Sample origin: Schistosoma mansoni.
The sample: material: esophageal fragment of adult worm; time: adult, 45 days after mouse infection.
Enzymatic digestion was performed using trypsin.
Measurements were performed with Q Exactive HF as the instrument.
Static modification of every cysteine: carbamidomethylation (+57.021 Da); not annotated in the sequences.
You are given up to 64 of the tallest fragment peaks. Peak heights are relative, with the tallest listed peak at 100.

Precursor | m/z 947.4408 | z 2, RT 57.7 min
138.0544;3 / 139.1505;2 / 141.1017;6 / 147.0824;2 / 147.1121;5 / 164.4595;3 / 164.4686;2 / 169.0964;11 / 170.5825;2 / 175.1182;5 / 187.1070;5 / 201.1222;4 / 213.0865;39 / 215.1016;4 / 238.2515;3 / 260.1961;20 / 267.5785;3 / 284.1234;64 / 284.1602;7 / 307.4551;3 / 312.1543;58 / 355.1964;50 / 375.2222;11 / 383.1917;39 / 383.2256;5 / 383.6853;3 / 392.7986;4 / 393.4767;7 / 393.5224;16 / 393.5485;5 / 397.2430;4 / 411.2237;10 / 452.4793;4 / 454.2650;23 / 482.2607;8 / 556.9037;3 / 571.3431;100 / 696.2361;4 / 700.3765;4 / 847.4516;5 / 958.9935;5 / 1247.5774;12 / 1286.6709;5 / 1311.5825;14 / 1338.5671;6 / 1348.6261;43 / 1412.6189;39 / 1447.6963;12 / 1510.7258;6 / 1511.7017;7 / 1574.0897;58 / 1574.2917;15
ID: APDVVTSDDM(+15.99)FEPVDLK
Match confidence: 0.99
Modified residues: oxidation on M10
Mass error: -2.3 ppm
Bonds covered: 10 of 16
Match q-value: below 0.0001
Source protein: LIM zinc-binding domain-containing protein (A0A3Q0KKZ5)
Protein positions: 144-160
Order not shown by the fragments: A1-P2, S7-M10, F11-E12, P13-V14
Annotation:
141.1017 → a2
147.1121 → y1
169.0964 → b2
187.1070 → internal DV-CO
201.1222 → internal VT
213.0865 → internal PD
215.1016 → internal DV
260.1961 → y2
284.1234 → b3
312.1543 → internal PDV
355.1964 → a4
375.2222 → y3
383.1917 → b4
411.2237 → internal PDVV
454.2650 → a5
482.2607 → b5
571.3431 → y5
847.4516 → y7
1247.5774 → y11-CH4SO
1311.5825 → y11
1348.6261 → y12-CH4SO
1412.6189 → y12
1447.6963 → y13-CH4SO
1511.7017 → y13